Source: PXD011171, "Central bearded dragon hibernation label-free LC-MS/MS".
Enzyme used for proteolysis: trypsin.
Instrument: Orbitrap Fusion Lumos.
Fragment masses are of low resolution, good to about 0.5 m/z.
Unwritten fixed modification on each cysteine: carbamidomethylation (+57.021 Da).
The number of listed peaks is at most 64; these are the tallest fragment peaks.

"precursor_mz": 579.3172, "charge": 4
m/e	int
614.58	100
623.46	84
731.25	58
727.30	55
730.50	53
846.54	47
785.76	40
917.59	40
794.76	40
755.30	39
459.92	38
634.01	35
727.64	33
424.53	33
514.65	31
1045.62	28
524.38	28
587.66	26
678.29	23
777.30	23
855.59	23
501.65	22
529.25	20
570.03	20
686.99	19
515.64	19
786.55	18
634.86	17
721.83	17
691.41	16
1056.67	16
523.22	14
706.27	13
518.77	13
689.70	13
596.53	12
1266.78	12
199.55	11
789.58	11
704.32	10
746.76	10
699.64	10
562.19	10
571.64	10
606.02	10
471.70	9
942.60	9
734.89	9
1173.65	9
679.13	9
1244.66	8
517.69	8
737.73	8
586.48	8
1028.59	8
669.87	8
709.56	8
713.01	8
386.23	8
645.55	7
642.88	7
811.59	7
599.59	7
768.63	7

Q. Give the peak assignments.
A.
mz,ion
645.55,y5+
789.58,y7+ +GS
846.54,y8+ +G
917.59,y9+ +A
1045.62,y10+ +Q
1173.65,y11+ +Q
587.66,y11++
1244.66,y12+ +A
686.99,y13++ +Q
730.50,y14++ +S
794.76,y15++ +Q
614.58,b6+
727.30,b7+ +L
855.59,b8+ +Q
942.60,b9+ +S
571.64,b11++ +QA
699.64,b13++ +QQ
734.89,b14++ +A
1028.59,y10-NH3+
596.53,b6-H2O+
709.56,b7-H2O+
586.48,a6+

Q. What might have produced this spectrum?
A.
#1 KTAAELLQSQAQQAGGSQTLKR, probability 99%

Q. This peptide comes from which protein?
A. Septin (SEPTIN6, A0ABM5EW90), residues 400 to 421.